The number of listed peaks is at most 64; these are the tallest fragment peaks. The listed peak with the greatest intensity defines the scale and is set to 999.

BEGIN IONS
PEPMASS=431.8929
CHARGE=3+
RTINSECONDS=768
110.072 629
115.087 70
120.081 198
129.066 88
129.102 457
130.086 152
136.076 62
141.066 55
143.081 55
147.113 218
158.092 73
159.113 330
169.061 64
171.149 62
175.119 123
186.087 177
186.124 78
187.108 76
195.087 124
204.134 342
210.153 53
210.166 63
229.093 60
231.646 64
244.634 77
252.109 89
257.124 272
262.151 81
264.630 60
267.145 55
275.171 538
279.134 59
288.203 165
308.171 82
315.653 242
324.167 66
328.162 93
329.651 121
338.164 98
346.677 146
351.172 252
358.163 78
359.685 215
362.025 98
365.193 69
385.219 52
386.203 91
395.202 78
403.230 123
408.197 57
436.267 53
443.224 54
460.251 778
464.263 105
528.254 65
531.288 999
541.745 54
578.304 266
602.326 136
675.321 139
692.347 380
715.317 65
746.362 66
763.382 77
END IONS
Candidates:
* LGHGVNNAAGQAGK, probability 99%
Modified residues: none
Molecular formula: C53H88N20O18
Precursor mass error: -1.3 ppm
Backbone bonds with an ion: 11 of 13
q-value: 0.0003
From protein: Isoform 2 of Suprabasin (SBSN, Q6UWP8-2)
Position in protein: 115-128
Taxon: Homo sapiens
Precursor neutral mass: 1292.657 Da
Marked peaks: y1 +K at 147.113; y2 +G at 204.134; y3 +A at 275.171; y4 +Q at 403.230; y5 +G at 460.251; y6 +A at 531.288; y7 +A at 602.326; b3 +LGH at 308.171; b4 +G at 365.193; b5 +V at 464.263; b6 +N at 578.304; b7 +N at 692.347; b7++ at 346.677; b8 +A at 763.382; y1-H2O at 129.102; y1-NH3 at 130.086; y2-H2O at 186.124; y2-NH3 at 187.108; y4-H2O at 385.219; y4-NH3 at 386.203; y5-NH3 at 443.224; b7-NH3 at 675.321; b7-NH3++ at 338.164; b8-NH3 at 746.362; a5 at 436.267; int AA-CO at 115.087; int AG at 129.066; int AA at 143.081; int NA-CO at 158.092; int NA at 186.087; int GH at 195.087; int NN at 229.093; int GHG at 252.109; int NAA at 257.124; int VNN at 328.162; int HGVN at 408.197; immonium H at 110.072

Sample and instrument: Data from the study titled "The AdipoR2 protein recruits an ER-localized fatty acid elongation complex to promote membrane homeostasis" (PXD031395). The study's record names Caenorhabditis elegans and Homo sapiens. Experimental condition: strain: HEK293; material: cells; genotype: HA::AdipoR2 stable expression; extract: anti-HA immunoprecipitate; method: Q Exactive HF, HCD. Digestion was done with trypsin. MS/MS fragmentation: HCD.